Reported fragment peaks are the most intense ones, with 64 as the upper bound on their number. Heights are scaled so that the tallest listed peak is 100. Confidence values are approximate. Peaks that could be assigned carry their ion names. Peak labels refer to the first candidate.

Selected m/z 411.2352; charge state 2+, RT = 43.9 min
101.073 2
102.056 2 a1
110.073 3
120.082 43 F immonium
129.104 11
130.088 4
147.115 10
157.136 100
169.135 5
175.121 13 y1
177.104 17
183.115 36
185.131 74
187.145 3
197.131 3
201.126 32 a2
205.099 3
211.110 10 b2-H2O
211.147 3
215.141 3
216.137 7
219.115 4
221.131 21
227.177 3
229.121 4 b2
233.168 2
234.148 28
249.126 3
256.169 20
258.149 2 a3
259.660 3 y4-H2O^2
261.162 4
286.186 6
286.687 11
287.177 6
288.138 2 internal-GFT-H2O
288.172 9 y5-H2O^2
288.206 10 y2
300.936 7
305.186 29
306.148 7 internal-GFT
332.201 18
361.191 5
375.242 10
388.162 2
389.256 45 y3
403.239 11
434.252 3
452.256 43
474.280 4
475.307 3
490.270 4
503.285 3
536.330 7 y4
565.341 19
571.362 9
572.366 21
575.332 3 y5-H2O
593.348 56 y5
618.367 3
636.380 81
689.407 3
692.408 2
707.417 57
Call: EVGFTLR (prob. 99%)
Mods: none; Formula: C37H60N10O11; Mass error: +14.0 ppm; Share of listed intensity explained: 25%; Stretches of unproven order: E1-V2
Probable second peptide in the scan: LAAIFASK [z=2] - y1 147.115, b2 185.131, y2 234.148, b3 256.169, y3 305.186, y4 452.256, y5 565.341, y6 636.380, y7 707.417

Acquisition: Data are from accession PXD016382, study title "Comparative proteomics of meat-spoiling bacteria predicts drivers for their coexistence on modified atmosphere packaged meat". Sample conditions: material: bacterial cells; medium: meat simulation medium; time: exponential growth phase. Digestion protease: trypsin. Mass spectrometer: Q Exactive HF-X. Fragmentation method: HCD.